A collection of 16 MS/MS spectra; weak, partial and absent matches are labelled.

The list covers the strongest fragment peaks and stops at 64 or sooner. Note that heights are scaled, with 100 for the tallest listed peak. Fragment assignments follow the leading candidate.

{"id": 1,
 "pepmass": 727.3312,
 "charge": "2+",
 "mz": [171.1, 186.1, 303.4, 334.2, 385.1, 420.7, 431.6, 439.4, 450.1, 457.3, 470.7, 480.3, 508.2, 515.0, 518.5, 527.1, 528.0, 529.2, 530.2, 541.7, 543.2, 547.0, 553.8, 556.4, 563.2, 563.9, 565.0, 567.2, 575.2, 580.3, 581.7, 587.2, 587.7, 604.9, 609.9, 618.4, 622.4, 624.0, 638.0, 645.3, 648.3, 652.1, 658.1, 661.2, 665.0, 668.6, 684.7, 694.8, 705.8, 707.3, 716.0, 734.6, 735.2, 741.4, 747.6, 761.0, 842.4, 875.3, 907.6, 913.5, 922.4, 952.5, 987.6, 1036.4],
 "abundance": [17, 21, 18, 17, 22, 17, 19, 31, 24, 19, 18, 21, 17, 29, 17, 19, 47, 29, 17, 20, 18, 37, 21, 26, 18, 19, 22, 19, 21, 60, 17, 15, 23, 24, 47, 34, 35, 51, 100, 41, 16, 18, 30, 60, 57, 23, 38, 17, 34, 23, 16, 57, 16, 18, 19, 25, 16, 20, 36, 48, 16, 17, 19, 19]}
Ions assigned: nothing assigned
Proposed peptides: no confident match
Precursor neutral mass: 1452.648 Da

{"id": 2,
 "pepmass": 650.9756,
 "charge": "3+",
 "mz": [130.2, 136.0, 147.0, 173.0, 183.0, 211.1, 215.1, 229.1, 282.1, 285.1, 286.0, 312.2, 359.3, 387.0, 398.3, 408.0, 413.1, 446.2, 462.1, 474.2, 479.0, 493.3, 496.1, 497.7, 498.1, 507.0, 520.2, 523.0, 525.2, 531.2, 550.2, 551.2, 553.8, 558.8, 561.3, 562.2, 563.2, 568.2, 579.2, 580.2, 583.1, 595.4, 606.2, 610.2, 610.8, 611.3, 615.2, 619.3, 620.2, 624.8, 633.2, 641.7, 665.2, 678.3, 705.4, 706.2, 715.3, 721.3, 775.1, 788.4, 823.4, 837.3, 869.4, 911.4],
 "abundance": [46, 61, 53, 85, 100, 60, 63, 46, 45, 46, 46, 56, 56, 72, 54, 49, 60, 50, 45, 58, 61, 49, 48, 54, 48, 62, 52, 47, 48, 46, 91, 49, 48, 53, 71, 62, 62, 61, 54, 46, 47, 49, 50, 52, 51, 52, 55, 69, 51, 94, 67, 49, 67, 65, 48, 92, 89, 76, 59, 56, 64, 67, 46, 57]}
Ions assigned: nothing assigned
Proposed peptides: none found
Precursor neutral mass: 1949.905 Da

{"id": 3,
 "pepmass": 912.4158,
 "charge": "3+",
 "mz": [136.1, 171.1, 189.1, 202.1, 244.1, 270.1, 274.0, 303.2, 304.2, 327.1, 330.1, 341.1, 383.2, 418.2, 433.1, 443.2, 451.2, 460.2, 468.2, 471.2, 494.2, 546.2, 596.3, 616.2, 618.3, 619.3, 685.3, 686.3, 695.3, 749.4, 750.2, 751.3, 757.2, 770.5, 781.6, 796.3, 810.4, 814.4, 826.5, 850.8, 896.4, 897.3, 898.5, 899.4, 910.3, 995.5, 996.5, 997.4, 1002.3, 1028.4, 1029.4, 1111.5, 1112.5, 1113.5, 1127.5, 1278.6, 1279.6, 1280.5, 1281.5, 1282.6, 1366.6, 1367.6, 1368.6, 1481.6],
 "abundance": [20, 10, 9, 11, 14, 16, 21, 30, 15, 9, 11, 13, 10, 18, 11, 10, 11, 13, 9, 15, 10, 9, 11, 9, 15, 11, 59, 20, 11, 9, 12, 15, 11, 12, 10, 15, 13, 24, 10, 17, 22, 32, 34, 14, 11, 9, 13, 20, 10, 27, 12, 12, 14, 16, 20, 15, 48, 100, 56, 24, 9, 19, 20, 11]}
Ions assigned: nothing assigned
Proposed peptides: unknown
Precursor neutral mass: 2734.226 Da

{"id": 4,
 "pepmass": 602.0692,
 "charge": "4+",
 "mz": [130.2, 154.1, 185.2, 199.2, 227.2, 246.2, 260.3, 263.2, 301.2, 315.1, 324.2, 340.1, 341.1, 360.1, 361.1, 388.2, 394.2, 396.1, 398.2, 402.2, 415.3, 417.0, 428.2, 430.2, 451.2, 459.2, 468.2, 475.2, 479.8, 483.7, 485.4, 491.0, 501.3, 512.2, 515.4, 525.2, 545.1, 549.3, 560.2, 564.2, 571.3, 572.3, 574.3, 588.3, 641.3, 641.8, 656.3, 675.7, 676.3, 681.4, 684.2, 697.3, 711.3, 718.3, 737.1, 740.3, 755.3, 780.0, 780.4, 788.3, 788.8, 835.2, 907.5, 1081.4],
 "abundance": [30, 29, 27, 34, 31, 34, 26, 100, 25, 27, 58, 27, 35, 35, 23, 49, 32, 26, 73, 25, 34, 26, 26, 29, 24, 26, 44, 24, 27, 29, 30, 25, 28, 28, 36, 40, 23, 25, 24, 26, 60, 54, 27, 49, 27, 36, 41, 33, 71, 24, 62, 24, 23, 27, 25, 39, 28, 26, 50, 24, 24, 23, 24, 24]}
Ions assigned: nothing assigned
Proposed peptides: unidentified
Precursor neutral mass: 2404.248 Da

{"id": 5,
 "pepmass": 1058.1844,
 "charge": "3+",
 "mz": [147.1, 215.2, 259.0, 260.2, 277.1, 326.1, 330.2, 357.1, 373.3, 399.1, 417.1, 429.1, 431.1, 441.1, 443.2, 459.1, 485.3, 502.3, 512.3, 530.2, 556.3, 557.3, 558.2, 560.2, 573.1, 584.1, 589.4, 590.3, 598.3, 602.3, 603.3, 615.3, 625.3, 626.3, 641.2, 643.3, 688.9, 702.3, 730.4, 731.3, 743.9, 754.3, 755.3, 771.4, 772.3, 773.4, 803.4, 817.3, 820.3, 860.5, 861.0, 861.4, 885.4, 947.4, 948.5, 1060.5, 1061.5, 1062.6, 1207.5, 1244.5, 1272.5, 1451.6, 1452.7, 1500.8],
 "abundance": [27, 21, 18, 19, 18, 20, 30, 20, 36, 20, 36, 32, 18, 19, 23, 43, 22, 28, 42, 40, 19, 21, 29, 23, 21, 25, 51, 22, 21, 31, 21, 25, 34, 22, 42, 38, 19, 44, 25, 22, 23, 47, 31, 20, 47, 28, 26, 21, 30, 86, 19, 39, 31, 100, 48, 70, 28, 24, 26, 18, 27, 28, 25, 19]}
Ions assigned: nothing assigned
Proposed peptides: unidentified
Precursor neutral mass: 3171.531 Da

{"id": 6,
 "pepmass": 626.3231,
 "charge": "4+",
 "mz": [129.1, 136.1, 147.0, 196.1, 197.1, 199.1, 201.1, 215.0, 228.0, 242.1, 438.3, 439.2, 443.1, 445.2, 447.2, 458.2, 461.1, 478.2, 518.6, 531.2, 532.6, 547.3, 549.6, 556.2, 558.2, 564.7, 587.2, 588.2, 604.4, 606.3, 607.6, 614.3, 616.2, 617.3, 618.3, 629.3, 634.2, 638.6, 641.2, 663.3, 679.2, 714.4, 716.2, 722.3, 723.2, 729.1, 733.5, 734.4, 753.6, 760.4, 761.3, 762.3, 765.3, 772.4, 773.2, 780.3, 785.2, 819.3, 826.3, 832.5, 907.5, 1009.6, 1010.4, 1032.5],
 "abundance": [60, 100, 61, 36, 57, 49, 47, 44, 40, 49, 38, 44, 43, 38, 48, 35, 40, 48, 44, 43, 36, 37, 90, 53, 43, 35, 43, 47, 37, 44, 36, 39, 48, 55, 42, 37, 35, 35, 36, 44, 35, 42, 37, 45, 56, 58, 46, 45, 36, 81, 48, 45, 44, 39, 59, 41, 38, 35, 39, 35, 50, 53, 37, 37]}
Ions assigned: nothing assigned
Proposed peptides: no reliable match
Precursor neutral mass: 2501.263 Da

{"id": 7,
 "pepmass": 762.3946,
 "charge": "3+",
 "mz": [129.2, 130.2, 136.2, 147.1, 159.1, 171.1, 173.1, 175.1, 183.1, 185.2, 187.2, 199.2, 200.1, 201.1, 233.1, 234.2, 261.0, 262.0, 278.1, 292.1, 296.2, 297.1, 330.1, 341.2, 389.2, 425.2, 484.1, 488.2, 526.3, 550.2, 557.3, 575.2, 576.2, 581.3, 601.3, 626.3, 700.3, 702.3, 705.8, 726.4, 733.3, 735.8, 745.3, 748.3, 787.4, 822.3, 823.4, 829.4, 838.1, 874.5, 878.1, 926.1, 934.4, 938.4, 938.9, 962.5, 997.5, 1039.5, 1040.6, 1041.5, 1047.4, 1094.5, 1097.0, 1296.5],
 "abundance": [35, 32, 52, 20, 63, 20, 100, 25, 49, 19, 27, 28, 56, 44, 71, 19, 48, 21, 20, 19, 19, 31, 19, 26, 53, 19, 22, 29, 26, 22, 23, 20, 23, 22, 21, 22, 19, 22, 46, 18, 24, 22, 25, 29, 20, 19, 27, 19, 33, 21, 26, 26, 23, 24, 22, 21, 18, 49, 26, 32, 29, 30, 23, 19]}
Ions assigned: nothing assigned
Proposed peptides: unidentified
Precursor neutral mass: 2284.162 Da

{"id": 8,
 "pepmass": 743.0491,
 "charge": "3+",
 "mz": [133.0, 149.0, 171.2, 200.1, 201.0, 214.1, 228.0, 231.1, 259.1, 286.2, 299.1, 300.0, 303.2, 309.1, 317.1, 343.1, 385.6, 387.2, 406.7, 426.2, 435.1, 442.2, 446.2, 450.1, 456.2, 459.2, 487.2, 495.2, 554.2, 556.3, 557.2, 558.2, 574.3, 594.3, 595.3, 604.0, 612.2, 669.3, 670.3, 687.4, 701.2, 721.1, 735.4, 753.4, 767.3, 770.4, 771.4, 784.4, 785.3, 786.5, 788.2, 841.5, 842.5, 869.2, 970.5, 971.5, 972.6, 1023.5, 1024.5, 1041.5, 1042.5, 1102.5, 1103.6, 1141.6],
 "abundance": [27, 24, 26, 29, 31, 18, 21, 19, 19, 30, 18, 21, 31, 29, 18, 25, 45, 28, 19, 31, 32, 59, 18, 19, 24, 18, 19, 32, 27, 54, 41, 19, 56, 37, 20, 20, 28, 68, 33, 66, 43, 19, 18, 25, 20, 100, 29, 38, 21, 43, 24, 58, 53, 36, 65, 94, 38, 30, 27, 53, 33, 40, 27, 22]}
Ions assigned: nothing assigned
Proposed peptides: unidentified
Precursor neutral mass: 2226.125 Da

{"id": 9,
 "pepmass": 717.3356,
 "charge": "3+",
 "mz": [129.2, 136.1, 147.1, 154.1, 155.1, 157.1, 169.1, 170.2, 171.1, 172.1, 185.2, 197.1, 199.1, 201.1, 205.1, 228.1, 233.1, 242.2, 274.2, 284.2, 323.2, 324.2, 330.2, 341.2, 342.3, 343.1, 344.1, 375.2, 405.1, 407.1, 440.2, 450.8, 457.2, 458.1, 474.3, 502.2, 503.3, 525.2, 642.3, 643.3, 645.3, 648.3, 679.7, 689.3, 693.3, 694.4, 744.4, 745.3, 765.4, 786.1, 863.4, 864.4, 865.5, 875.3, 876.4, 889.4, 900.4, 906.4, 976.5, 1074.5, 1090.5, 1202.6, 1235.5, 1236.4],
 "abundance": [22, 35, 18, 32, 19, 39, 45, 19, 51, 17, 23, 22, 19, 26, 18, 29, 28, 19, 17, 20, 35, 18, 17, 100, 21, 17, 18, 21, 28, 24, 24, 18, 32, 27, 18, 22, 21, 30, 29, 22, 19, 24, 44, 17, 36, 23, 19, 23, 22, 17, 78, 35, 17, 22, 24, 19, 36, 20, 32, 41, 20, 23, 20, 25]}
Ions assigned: nothing assigned
Proposed peptides: none found
Precursor neutral mass: 2148.985 Da

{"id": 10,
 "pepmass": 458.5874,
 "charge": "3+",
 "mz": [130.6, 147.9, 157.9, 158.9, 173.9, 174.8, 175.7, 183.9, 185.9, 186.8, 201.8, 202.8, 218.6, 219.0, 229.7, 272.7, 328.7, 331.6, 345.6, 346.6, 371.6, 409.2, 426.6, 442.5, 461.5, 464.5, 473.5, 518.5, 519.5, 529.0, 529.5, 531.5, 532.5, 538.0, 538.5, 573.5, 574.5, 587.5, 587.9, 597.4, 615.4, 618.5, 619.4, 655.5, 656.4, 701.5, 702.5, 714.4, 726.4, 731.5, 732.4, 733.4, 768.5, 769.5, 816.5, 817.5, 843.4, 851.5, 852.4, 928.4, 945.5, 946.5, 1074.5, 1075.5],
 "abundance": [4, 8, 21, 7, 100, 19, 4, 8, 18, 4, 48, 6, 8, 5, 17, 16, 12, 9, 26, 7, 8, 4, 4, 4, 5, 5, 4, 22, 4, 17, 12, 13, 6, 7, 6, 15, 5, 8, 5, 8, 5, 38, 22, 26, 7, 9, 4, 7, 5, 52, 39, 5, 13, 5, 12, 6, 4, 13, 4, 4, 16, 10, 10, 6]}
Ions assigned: nothing assigned
Proposed peptides: no peptide assigned
Precursor neutral mass: 1372.740 Da

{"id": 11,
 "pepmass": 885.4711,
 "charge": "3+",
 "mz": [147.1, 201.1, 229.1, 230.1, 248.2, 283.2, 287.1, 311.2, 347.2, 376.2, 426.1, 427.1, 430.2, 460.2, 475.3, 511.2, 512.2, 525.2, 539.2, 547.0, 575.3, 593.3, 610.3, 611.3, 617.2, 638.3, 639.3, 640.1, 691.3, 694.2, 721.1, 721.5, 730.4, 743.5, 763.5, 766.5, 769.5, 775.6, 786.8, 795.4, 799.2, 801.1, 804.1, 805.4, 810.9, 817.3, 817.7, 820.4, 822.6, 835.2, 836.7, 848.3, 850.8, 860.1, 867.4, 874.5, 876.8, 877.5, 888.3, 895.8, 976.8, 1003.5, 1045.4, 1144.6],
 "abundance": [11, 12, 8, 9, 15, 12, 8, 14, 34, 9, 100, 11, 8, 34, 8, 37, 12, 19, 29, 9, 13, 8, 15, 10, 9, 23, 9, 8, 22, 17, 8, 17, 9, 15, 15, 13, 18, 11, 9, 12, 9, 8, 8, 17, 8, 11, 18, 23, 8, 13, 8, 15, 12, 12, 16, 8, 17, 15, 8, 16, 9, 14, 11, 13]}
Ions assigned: nothing assigned
Proposed peptides: unidentified
Precursor neutral mass: 2653.391 Da

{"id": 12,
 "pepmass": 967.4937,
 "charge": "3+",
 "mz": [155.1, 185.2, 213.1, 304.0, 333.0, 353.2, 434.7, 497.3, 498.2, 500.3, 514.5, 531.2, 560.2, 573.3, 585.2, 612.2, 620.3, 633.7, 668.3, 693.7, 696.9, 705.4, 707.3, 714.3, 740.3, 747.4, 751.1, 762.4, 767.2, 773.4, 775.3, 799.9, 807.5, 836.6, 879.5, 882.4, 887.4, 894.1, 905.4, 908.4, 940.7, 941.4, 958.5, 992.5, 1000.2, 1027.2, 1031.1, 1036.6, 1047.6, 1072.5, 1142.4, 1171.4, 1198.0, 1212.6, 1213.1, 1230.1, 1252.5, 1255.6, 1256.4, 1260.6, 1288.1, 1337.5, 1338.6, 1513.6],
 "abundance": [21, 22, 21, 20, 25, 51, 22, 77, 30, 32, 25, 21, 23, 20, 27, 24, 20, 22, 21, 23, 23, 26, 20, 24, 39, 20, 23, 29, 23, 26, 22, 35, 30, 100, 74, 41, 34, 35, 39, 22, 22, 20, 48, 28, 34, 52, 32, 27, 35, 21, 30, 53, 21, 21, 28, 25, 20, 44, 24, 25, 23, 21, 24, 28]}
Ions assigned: nothing assigned
Proposed peptides: unidentified
Precursor neutral mass: 2899.459 Da

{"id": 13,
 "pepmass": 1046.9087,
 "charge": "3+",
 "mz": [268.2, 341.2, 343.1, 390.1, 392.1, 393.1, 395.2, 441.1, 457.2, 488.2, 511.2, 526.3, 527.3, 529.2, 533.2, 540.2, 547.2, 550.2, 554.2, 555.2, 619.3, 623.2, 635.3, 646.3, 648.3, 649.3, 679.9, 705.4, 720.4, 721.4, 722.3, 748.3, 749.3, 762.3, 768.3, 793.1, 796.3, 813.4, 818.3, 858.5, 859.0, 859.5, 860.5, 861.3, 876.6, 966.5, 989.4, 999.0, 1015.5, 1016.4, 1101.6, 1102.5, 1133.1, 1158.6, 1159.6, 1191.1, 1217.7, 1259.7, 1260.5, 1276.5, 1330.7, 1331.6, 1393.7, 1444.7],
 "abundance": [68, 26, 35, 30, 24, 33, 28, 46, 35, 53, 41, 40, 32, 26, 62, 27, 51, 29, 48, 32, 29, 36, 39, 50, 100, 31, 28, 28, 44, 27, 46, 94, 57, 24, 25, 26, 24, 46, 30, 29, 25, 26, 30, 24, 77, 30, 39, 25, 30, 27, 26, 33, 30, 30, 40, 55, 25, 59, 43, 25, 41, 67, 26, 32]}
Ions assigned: nothing assigned
Proposed peptides: not identified
Precursor neutral mass: 3137.704 Da

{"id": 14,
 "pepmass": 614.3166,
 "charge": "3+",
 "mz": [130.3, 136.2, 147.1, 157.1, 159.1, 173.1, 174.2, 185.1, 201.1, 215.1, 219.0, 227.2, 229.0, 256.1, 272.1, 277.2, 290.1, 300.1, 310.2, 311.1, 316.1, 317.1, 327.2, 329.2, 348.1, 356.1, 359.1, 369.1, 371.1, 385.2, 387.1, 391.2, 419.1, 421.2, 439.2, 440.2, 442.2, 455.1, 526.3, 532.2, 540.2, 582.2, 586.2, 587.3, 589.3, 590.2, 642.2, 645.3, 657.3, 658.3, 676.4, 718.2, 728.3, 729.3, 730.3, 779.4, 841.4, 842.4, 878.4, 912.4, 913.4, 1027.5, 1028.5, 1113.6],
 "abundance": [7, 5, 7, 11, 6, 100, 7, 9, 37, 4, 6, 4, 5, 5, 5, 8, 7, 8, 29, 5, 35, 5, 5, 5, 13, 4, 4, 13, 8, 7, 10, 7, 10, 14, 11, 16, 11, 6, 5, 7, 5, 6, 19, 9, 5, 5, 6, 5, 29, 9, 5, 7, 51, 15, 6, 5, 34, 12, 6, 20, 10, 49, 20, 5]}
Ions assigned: nothing assigned
Proposed peptides: not identified
Precursor neutral mass: 1839.928 Da

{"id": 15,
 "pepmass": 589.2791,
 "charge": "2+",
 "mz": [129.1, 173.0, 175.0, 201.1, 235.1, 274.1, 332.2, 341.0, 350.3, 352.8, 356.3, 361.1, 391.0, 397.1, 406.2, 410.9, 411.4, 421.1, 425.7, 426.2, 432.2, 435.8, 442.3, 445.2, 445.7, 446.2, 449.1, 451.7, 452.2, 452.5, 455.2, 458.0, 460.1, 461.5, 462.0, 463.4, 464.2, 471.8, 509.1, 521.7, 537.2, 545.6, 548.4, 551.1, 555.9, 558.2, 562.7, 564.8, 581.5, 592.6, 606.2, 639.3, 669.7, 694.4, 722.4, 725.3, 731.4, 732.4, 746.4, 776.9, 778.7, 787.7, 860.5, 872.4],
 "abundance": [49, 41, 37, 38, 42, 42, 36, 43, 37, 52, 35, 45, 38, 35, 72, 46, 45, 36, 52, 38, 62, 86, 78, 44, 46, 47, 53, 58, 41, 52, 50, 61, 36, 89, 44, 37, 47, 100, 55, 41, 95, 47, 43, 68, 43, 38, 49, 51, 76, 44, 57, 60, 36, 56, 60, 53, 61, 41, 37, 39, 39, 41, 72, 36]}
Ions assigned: nothing assigned
Proposed peptides: unassigned
Precursor neutral mass: 1176.544 Da

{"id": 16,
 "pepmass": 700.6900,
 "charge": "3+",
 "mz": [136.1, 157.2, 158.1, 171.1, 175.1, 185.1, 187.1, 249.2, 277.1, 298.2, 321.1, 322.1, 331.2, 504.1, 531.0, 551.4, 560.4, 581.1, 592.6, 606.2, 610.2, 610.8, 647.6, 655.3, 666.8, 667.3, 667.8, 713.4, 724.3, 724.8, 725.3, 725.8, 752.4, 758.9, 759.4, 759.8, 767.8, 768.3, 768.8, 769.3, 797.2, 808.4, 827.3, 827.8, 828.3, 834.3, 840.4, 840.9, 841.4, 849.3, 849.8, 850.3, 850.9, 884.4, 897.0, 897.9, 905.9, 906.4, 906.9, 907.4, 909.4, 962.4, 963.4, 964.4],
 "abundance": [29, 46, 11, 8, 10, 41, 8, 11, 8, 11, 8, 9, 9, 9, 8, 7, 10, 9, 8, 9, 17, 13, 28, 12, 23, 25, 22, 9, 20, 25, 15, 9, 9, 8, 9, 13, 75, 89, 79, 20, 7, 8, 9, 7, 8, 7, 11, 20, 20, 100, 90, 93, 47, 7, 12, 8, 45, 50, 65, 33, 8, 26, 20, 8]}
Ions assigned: nothing assigned
Proposed peptides: not identified
Precursor neutral mass: 2099.048 Da

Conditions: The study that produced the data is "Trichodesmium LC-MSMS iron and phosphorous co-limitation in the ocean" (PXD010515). Source species: Trichodesmium erythraeum IMS101. The sample: strain: IMS101. Digestion of the proteins employed trypsin. Data acquired on Orbitrap Fusion. MS2 resolution: low (0.5 m/z tolerance).